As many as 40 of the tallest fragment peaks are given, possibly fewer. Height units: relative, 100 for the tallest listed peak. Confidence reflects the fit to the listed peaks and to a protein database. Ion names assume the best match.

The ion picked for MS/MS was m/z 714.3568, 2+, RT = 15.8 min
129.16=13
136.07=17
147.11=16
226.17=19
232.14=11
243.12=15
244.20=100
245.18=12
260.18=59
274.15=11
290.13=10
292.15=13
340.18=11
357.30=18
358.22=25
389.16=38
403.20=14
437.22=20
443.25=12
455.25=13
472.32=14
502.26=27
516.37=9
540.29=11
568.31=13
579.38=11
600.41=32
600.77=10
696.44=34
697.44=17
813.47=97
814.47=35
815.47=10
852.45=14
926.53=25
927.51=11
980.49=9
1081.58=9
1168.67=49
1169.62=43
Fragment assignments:
| m/z | ion |
|---|---|
| 129.16 | y1-H2O |
| 147.11 | y1 |
| 232.14 | a2 |
| 260.18 | b2 |
| 389.16 | b3 |
| 502.26 | b4 |
| 579.38 | y5 |
| 813.47 | y7 |
| 814.47 | y7 isotope |
| 926.53 | y8 |
| 927.51 | y8 isotope |
| 1168.67 | y10 |
| 1169.62 | y10 isotope |
Match: VC(cam)EIIPHAEMTK (very strong, 99%)
Modified residues: carbamidomethylation on C2
Bonds covered: 6 of 11
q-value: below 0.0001
Source protein: Aminotransferase class-III (Nmar_0148, A9A1S7)
Location: 108-119

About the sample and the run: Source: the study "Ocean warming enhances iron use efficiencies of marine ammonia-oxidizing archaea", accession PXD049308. Species: Nitrosopumilus maritimus SCM1. Proteins were subjected to digestion with trypsin. For these measurements the instrument was Orbitrap Fusion. Expect fragment mass errors of up to 0.5 m/z.